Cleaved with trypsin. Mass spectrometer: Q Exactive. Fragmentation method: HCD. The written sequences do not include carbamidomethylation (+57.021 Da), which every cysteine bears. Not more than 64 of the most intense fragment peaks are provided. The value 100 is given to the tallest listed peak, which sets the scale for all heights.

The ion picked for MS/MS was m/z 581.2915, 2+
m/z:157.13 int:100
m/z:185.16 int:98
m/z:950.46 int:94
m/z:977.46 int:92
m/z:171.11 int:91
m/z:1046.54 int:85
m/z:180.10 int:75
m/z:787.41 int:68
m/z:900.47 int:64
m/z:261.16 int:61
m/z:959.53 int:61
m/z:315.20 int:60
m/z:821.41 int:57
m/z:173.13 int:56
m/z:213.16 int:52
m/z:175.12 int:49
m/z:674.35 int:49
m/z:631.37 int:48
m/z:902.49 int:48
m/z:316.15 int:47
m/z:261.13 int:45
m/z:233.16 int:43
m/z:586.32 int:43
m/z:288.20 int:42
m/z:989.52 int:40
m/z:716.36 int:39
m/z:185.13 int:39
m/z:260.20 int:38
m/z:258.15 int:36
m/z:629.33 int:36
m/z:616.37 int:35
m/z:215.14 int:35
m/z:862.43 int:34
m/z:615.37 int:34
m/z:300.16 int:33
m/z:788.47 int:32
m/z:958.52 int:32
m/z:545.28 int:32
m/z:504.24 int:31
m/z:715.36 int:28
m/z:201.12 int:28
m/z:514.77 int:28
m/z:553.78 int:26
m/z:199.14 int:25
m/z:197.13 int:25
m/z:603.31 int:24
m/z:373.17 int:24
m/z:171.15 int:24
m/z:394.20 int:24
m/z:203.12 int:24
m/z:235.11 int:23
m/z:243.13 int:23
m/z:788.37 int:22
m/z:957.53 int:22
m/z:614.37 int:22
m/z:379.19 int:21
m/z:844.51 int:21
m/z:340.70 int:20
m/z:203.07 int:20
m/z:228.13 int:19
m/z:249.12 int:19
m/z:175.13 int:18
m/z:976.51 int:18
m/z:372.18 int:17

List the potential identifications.
AIDFEGVDPAK 99%

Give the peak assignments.
157.13 [a(2)], 185.13 [b(2)], 201.12 [y(2)-NH3], 300.16 [b(3)], 315.20 [y(3)], 586.32 [y(6)], 715.36 [y(7)], 862.43 [y(8)], 977.46 [y(9)]

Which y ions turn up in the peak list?
y3, y6, y7, y8 and y9.

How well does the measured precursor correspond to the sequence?
The theoretical value, m/z 581.2930, yields a relative error of -2.5 ppm.